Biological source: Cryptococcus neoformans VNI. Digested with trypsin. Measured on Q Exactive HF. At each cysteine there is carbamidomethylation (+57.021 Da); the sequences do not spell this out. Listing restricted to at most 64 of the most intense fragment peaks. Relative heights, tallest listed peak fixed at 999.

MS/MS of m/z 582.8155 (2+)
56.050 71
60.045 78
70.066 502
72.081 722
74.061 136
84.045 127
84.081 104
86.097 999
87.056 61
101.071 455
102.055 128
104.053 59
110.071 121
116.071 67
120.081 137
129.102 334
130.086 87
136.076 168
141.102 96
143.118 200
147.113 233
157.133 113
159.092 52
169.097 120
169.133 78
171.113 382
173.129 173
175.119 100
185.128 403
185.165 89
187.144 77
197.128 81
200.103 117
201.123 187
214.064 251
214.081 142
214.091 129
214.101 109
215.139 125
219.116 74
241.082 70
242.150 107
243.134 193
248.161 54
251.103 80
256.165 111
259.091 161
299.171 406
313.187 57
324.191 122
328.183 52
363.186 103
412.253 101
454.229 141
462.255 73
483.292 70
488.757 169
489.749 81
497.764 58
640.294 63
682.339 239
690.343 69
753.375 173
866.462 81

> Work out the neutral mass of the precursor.
A neutral mass of 1163.616 Da follows from (m/z − 1.00728) × 2.

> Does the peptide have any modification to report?
Negative.

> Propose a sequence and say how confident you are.
VAQLAGYVSEK
Posterior probability: 99%

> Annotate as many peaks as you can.
147.113 y_1, 363.186 y_3, 462.255 y_4, 682.339 y_6, 753.375 y_7, 866.462 y_8, 497.764 y_9^2, 171.113 b_2, 299.171 b_3, 412.253 b_4, 483.292 b_5, 129.102 y_1-H2O, 130.086 y_1-NH3, 488.757 y_9-H2O^2, 143.118 a_2, 157.133 LA-CO internal, 185.128 LA internal, 200.103 AQ internal, 242.150 QL internal, 313.187 AQL internal, 60.045 imm. S, 72.081 imm. V, 84.045 imm. E-H2O, 84.081 imm. K-NH3, 86.097 imm. L/I, 101.071 imm. Q, 102.055 imm. E, 136.076 imm. Y

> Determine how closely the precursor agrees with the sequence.
Using the theoretical m/z of 582.8166, one obtains an error of -1.9 ppm.

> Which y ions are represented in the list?
y1, y3, y4, y6, y7, y8 and y9.